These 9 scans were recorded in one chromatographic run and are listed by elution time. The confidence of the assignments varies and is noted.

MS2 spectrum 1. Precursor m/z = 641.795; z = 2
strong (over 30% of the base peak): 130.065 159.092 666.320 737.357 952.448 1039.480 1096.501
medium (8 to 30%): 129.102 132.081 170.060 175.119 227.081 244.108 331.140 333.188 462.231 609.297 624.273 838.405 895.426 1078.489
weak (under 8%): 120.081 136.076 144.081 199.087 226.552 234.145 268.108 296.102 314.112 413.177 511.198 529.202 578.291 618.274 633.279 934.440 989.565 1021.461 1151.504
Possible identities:
  WGSGGTAGFEGTR [confident, 99%]
Source protein: Small ribosomal subunit protein uS11 (rpsK, H9UD71)
Protein's organism: Fervidobacterium pennivorans
Fragment assignments: y1 175.119, y3 333.188, y4 462.231, y5 609.297, y6 666.320, y7 737.357, y8 838.405, y9 895.426, y10 952.448, y11 1039.480, y12 1096.501, b2 244.108, b3 331.140, y10-H2O 934.440, y11-H2O 1021.461, y12-H2O 1078.489, prec-NH3^2+ 633.279, imm(F) 120.081, imm(W) 159.092

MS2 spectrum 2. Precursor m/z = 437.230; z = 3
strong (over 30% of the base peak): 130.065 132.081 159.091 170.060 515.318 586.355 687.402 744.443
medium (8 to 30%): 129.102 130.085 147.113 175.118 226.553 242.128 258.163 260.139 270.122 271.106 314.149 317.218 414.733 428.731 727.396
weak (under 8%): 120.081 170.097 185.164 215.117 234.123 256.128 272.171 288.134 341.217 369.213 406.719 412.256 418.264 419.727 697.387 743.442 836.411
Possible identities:
  VINFPKDYEGK [possible, 50%]
  anything else [possible, 50%]
Fragment assignments: y1 147.113, y7 836.411, y1-H2O 129.102, y1-NH3 130.085, a2 185.164, imm(F) 120.081

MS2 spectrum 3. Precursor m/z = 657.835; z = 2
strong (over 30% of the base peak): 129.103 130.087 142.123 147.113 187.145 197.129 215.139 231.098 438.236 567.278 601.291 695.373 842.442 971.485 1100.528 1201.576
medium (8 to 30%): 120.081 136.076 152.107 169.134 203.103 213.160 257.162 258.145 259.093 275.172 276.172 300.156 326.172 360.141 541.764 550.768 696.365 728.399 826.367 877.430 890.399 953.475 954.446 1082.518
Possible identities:
  LTEEFKEYQK [confident, 99%]
Source protein: Serine hydroxymethyltransferase (glyA, H9UAC1)
Protein's organism: Fervidobacterium pennivorans
Fragment assignments: y1 147.113, y2 275.172, y3 438.236, y4 567.278, y5 695.373, y6 842.442, y7 971.485, y8 1100.528, y8^2+ 550.768, y9 1201.576, y9^2+ 601.291, b2 215.139, b7 877.430, y1-H2O 129.103, y1-NH3 130.087, y2-H2O 257.162, y2-NH3 258.145, y7-H2O 953.475, y8-H2O 1082.518, y8-H2O^2+ 541.764, b2-H2O 197.129, b3-H2O 326.172, a2 187.145, internal TE-CO 203.103, internal TE 231.098, internal EE 259.093, internal FK 276.172, internal TEE 360.141, imm(F) 120.081, imm(Y) 136.076

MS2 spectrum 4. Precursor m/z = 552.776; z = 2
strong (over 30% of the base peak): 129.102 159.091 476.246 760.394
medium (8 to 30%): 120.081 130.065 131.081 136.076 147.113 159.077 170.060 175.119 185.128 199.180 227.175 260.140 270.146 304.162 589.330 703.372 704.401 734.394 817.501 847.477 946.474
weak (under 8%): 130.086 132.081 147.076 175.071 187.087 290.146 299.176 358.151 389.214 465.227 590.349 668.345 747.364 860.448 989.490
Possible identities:
  GTWGNISVRD [confident, 99%]
Source protein: Ribulose-5-phosphate 4-epimerase-like epimerase or aldolase (Ferpe_0843, H9UBR6)
Protein's organism: Fervidobacterium pennivorans
Fragment assignments: y2 290.146, y3 389.214, y4 476.246, y5 589.330, y6 703.372, y7 760.394, y8 946.474, b2 159.077, y8-NH3^2+ 465.227, a2 131.081, internal WGN 358.151, imm(W) 159.091

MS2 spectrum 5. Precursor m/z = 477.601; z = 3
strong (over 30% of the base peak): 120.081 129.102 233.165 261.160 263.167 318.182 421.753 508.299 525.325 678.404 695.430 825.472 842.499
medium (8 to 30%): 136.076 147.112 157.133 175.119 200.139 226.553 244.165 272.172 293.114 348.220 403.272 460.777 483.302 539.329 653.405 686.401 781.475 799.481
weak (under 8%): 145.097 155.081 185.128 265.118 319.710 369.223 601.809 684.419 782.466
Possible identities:
  T[Dehydrated]AYEVLTGEKLPK [unlikely, 15%]
  TAYEVLTGE[Dehydrated]KLPK [unlikely, 10%]
  TAYEVLT[Dehydrated]GEKLPK [unlikely, 5%]
  anything else [likely, 70%]
Fragment assignments (top candidate): y1 147.112, y2 244.165, b2 155.081, y1-H2O 129.102, y6-H2O 653.405, imm(Y) 136.076

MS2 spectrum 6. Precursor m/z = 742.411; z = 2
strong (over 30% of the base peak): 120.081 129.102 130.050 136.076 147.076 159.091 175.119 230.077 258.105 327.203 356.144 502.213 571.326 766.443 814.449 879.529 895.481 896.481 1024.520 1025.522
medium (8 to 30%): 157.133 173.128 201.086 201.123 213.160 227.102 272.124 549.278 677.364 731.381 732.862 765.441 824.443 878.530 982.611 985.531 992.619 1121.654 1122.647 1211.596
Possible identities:
  LKGIPFVNLPEEQ [possible, 55%]
  anything else [possible, 45%]
Fragment assignments: y1 147.076, y4 502.213, b9 982.611, y1-NH3 130.050, y2-H2O 258.105, y12-NH3^2+ 677.364, internal VNL 327.203, internal PEE 356.144, internal PFVNL 571.326, imm(F) 120.081

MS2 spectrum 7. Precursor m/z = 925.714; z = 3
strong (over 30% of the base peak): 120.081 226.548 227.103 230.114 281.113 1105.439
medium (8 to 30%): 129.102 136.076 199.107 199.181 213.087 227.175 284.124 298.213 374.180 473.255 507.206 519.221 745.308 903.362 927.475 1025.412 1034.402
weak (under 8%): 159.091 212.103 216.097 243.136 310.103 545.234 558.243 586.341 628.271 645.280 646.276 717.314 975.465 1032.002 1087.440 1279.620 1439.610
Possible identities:
  SFWHSEEMAPEGFNTPGYSNPEFD [probable, 90%]
Source protein: ABC-type dipeptide transport system, periplasmic component (Ferpe_1462, H9UDD8)
Protein's organism: Fervidobacterium pennivorans
Fragment assignments: y2 281.113, y4 507.206, y9 1025.412, b4 558.243, b5 645.280, b7 903.362, b8 1034.402, b9 1105.439, b9-H2O 1087.440, internal TP 199.107, internal NP 212.103, internal NT 216.097, internal PE 227.103, internal PEG 284.124, internal PGYSN 519.221, internal PEGFN 545.234, imm(F) 120.081, imm(Y) 136.076, imm(W) 159.091

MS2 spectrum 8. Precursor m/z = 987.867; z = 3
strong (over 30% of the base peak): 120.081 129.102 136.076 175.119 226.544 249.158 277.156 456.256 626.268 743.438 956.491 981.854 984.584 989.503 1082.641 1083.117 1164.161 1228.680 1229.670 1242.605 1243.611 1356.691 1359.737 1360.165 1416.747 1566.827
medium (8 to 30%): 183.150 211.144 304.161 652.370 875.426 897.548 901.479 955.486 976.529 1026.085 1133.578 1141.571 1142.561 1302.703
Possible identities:
  KDNFEYIVLRVEENNLSGTGAILPIR with an M+1 precursor [probable, 90%]
Source protein: Uncharacterized protein (Ferpe_1141, H9UCJ9)
Protein's organism: Fervidobacterium pennivorans
Fragment assignments: y1 175.119, y9 897.548, y10 984.584, y19^2+ 1026.085, y21^2+ 1164.161, y22^2+ 1228.680, y25^2+ 1416.747, y15-NH3 1566.827, b11-H2O 1359.737, prec-NH3^3+ 981.854, imm(F) 120.081, imm(Y) 136.076

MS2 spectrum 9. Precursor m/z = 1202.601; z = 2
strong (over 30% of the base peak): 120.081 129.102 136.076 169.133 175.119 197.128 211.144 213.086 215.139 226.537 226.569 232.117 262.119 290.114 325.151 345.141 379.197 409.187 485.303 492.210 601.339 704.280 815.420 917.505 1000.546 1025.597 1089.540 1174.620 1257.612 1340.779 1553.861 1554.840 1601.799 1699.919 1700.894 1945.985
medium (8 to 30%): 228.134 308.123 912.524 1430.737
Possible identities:
  RGELPVFILGWVADFPDPDNF [possible, 60%]
  anything else [possible, 40%]
Fragment assignments: y4 492.210, y6 704.280, b8 912.524, b9 1025.597, b14 1553.861, b15 1700.894, y2-H2O 262.119, imm(F) 120.081

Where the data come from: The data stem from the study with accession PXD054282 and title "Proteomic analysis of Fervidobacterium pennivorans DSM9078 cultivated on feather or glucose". The sample derives from Fervidobacterium pennivorans DSM 9078. Recorded for this sample: strain: DSM 9078; genome: CP003260. The digest was prepared with trypsin. Instrument: Orbitrap Exploris 480.